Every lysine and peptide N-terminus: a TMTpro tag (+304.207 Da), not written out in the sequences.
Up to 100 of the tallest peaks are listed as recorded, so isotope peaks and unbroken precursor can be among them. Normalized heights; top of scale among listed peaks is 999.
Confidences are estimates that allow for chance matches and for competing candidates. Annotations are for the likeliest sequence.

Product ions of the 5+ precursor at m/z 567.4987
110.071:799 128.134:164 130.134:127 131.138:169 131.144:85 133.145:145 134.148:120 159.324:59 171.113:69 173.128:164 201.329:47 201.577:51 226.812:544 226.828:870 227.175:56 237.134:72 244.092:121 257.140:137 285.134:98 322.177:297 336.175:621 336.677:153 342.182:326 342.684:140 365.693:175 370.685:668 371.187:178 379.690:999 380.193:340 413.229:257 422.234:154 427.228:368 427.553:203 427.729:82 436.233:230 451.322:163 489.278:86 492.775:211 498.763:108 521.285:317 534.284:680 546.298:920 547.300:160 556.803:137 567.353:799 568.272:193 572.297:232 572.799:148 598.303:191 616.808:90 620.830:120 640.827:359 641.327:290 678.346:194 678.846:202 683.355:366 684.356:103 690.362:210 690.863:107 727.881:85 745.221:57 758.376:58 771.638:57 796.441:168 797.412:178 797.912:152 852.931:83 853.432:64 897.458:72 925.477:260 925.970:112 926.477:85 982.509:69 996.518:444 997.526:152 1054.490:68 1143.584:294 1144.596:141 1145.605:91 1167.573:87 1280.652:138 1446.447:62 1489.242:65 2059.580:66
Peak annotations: y4 = 489.28, y5 +G = 546.30, y6 +H = 683.36, y6++ = 342.18, y7 +L = 796.44, y8 +E = 925.48, y9 +A = 996.52, y9++ = 498.76, y10 +F = 1143.58, y10++ = 572.30, y11 +H = 1280.65, y11++ = 640.83, y11+++ = 427.55, y12++ +V = 690.36, y14++ +DV = 797.41, y16+++ +AQ = 598.30, b3 +GGD = 534.28, b4++ +H = 336.18, b5 +S = 758.38, b5++ = 379.69, b6++ +I = 436.23, b7++ +L = 492.78, b8++ +G = 521.29, b9++ +A = 556.80, b10++ +Q = 620.83, b11++ +D = 678.35, b12++ +V = 727.88, y15-NH3++ = 852.93, b5-H2O++ = 370.69, b6-H2O++ = 427.23, int LG = 171.11, int IL = 227.18, int VH = 237.13, int QD = 244.09, int HF-CO = 257.14, int HF = 285.13, int ELH = 380.19, immonium H = 110.07, reporter = 128.13, reporter = 130.13, reporter = 131.14, reporter = 131.14, reporter = 133.15, reporter = 134.15, b4++ M+1 = 336.68, y6++ M+1 = 342.68, b5-H2O++ M+1 = 371.19, b6-H2O++ M+1 = 427.73, y5 M+1 = 547.30, y10++ M+1 = 572.80, y11++ M+1 = 641.33, b11++ M+1 = 678.85, y6 M+1 = 684.36, y12++ M+1 = 690.86, y14++ M+1 = 797.91, y15-NH3++ M+1 = 853.43, y8 M+1 = 926.48, y9 M+1 = 997.53, y10 M+1 = 1144.60, y10 M+2 = 1145.61
Interpretation: GGDHSILGAQDVVHFAELHGLNSR
Probability: 0.99
Next best: n/a
Mods: only the fixed ones
Molecular formula: C117[13C]7H194N36[15N]2O38
Monoisotopic mass: 2832.4592 Da
Mass error: -0.7 ppm
Share of listed intensity explained: 75%
Cleavages seen: 18 of 23
Order not shown by the fragments: G1-D3, L21-R24

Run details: Digested with trypsin. Analysis was carried out on Orbitrap Fusion Lumos.